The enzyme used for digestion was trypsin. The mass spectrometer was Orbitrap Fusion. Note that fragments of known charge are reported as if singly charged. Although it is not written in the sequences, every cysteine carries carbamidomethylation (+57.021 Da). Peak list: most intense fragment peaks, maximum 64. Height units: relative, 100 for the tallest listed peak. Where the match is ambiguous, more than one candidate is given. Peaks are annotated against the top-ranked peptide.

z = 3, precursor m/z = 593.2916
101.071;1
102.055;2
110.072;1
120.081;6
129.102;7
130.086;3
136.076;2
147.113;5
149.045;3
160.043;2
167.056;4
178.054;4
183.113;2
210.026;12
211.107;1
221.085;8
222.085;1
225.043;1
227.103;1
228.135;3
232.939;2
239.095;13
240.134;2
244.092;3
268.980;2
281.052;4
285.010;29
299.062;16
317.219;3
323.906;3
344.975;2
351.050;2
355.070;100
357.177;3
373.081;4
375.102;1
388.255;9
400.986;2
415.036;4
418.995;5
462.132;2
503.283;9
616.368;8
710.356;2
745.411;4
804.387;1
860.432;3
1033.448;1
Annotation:
147.11	y1 +K
317.22	y3 +GI
388.26	y4 +A
503.28	y5 +D
616.37	y6 +I
745.41	y7 +E
860.43	y8 +D
228.14	b2 +IN
357.18	b3 +E
804.39	b7
1033.45	b9 +ND
129.10	y1-H2O
130.09	y1-NH3
211.11	b2-NH3
102.06	immonium E
120.08	immonium F
Peptide call: INEKGDFNDEIDAGIK
Certainty: 99%
Close rivals: -
PTMs: none; Formula: C76H120N20O29; Monoisotopic mass: 1776.8530 Da; Matched intensity: 22%; Backbone bonds with an ion: 10 of 15; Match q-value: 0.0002; Observed mass: 1776.853 Da